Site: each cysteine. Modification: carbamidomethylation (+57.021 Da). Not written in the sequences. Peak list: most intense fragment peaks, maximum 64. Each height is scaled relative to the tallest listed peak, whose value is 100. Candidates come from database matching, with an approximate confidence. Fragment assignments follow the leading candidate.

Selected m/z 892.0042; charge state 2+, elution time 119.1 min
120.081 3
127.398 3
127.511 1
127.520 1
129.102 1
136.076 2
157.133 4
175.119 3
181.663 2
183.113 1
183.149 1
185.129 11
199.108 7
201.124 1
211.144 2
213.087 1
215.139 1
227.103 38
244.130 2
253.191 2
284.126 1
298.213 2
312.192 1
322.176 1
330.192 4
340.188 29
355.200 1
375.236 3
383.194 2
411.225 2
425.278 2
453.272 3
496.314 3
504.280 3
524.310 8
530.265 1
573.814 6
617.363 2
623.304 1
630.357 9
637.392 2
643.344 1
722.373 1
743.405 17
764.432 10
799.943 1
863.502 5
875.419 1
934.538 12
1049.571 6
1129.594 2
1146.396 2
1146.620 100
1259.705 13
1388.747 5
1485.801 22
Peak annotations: 1146.620 -> y10, 227.103 -> internal PE, 340.188 -> internal IPE, 1485.801 -> y13, 743.405 -> y13 2+, 1259.705 -> y11, 934.538 -> y8, 185.129 -> b2, 764.432 -> y6, 630.357 -> y11 2+, 524.310 -> b5, 199.108 -> internal PE-CO, 1049.571 -> y9, 573.814 -> y10 2+, 863.502 -> y7, 1388.747 -> y12, 157.133 -> a2, 175.119 -> y1, 375.236 -> y3, 120.081 -> immonium F, 504.280 -> y4, 496.314 -> a5, 453.272 -> internal IPEL, 383.194 -> internal PDAV, 298.213 -> b3, 617.363 -> y5, 637.392 -> b6, 411.225 -> internal AIPE, 211.144 -> internal IP, 1129.594 -> y10-NH3, 799.943 -> y14 2+, 623.304 -> internal PELPDA, 284.126 -> internal PDA, 213.087 -> internal PD, 183.113 -> internal SL-H2O, 201.124 -> internal SL, 530.265 -> internal PDAVF, 643.344 -> internal PDAVFI, 183.149 -> internal IP-CO, 322.176 -> internal IPE-H2O
Top hit: LAIPELPDAVFIESLR
Est. probability: 99%
Error: +0.6 ppm
Cleavages seen: 13 of 15
Protein: Branched-chain-amino-acid aminotransferase (ilvE, P9WQ75)
Species: Mycobacterium tuberculosis
Neutral mass: 1781.994 Da
Order taken from the database: L1-A2, S14-L15

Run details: The sample derives from Mycobacterium tuberculosis H37Rv. The proteins had been digested by trypsin. Instrument of acquisition: Orbitrap Eclipse.